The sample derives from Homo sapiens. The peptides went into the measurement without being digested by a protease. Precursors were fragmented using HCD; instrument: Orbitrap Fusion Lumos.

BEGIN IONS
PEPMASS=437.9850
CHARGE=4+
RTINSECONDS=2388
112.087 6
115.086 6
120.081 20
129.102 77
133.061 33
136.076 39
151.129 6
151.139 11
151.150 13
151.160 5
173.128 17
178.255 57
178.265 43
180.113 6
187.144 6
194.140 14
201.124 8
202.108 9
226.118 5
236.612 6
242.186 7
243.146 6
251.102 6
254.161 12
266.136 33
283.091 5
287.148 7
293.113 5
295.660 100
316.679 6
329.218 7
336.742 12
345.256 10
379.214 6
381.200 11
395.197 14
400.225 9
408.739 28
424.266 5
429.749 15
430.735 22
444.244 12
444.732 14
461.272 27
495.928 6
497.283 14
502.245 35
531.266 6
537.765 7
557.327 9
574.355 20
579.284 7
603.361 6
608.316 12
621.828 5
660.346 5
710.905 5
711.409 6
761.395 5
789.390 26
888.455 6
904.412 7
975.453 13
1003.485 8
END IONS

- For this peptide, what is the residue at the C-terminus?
  Residue: asparagine (N).

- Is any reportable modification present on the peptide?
  No.

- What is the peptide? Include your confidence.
  RPKDYEVDATLKSLN (firm)

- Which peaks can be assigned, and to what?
  y1 +N (133.061), y4 +KSL (461.272), y5 +L (574.355), b2 +RP (254.161), b4 +KD (497.283), b5 +Y (660.346), b6 +E (789.390), b6^2+ (395.197), b7 +V (888.455), b7^2+ (444.732), b8 +D (1003.485), b8^2+ (502.245), b9^2+ +A (537.765), y4-NH3 (444.244), y5-NH3 (557.327), b10-H2O^2+ (579.284), a6 (761.395), int(LKS) (329.218), immonium R-NH3 (112.087), immonium Y (136.076)

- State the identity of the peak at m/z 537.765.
  The peak at m/z 537.765 is b9^2+: the first 9 residues (RPKDYEVDA), charge 2+.

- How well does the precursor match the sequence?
  The error is +0.2 ppm, given a calculated m/z of 437.9849.